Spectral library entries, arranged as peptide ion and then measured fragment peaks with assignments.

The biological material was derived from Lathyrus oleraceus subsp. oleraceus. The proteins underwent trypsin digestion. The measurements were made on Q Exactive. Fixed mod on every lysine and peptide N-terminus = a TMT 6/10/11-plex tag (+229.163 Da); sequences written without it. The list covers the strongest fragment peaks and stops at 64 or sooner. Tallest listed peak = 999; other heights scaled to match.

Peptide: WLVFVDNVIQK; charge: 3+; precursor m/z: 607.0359
120.08	306	immonium F
169.10	17	?
173.15	32	?
185.06	28	?
185.16	19	?
186.12	39	int NV-CO
186.15	17	?
187.11	11	int VD-CO
188.16	18	?
202.08	15	int DN-CO
212.07	17	?
214.12	17	int NV
215.10	46	int VD
219.15	94	int VF-CO
230.08	82	int DN
230.17	452	intact tag
242.15	13	int IQ
243.67	30	?
247.14	58	int VF
248.18	14	?
251.17	15	?
253.25	271	?
255.26	318	?
257.26	320	?
259.27	306	?
266.11	10	?
284.12	35	?
313.24	19	?
329.15	52	int VDN
330.27	12	?
331.25	15	?
349.30	14	?
351.31	27	?
362.17	48	int FVD
376.28	474	y1
388.25	84	a1
416.25	385	b1
486.32	55	y2-H2O
487.31	264	y2-NH3
501.34	73	a2
503.33	11	?
504.33	633	y2
528.35	11	?
529.33	675	b2
582.38	25	?
600.41	86	a3
617.42	437	y3
627.40	28	?
628.40	999	b3
716.49	21	y4
747.47	88	a4
774.47	13	?
775.47	679	b4
830.53	10	y5
846.55	14	a5
874.54	113	b5
989.57	358	b6
1058.59	22	?
1075.61	27	a7
1085.59	11	b7-H2O
1103.61	150	b7
Estimated probability: 0.99

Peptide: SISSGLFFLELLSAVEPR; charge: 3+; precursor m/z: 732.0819
110.07	30	?
112.09	22	immonium R-NH3
115.09	41	?
116.07	23	?
120.08	999	immonium F
136.08	35	?
140.08	36	?
158.09	40	y1-NH3
159.08	30	int SA
175.12	182	y1
183.11	35	?
215.14	58	int LE-CO
226.12	41	?
229.12	35	int VE
230.17	144	intact tag
233.16	113	int LF-CO
243.13	116	int LE
248.18	46	?
253.25	196	?
254.15	26	?
255.14	187	y2-NH3
257.26	162	?
258.14	32	int SGL
259.27	128	?
261.16	60	int LF
267.15	56	int FF-CO
272.17	697	y2
295.14	53	int FF
317.20	62	b1
350.12	23	?
366.18	44	?
376.28	35	?
387.73	47	?
390.20	51	int FLE
401.21	31	y3
402.29	37	a2
430.29	92	b2
433.30	30	?
500.28	63	y4
517.32	66	b3
520.80	29	?
534.80	48	?
571.32	128	y5
604.35	56	b4
619.37	28	?
630.29	28	?
641.87	31	?
643.36	32	b5-H2O
658.35	374	y6
661.37	508	b5
746.46	181	a6
771.44	223	y7
773.45	44	?
774.46	999	b6
814.85	29	?
864.60	58	?
884.52	108	y8
893.53	90	a7
921.52	899	b7
1013.56	111	y9
1068.59	281	b8
1176.81	51	?
1673.62	43	?
1762.01	49	?
Estimated probability: 0.99